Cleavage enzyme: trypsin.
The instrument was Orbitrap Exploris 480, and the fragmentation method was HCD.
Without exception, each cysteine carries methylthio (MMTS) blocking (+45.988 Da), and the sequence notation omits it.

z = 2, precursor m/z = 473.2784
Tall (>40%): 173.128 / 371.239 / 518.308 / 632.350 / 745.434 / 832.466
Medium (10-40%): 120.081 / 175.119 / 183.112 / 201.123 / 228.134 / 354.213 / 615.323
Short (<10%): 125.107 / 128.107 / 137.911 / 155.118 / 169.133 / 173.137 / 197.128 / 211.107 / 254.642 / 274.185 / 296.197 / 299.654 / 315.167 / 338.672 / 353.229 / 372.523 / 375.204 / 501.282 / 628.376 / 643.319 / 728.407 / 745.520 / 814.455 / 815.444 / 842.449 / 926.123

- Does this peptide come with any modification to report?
  No modifications to list.

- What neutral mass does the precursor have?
  The expression (m/z − 1.00728) × 2 evaluates to 944.542 Da.

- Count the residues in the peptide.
  8 residues long.

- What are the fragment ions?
  y1 +R (175.119), y2 +V (274.185), y3 +P (371.239), y4 +F (518.308), y5 +N (632.350), y6 +L (745.434), y7 +S (832.466), b2 +LS (201.123), y3-H2O (353.229), y3-NH3 (354.213), y4-NH3 (501.282), y5-NH3 (615.323), y6-NH3 (728.407), y7-H2O (814.455), y7-NH3 (815.444), b2-H2O (183.112), b3-H2O (296.197), a2 (173.128), internal PV-CO (169.133), internal PV (197.128), internal LN (228.134), internal SLN (315.167), internal LNF (375.204), imm F (120.081)

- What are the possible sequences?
  - LSLNFPVR (confidence 99%)

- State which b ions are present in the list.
  b2.

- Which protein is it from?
  DEAD-box RNA helicase (Mp_4g21330, A0AAF6BC97), residues 385 to 392 (other genes whose proteins hold it: 1).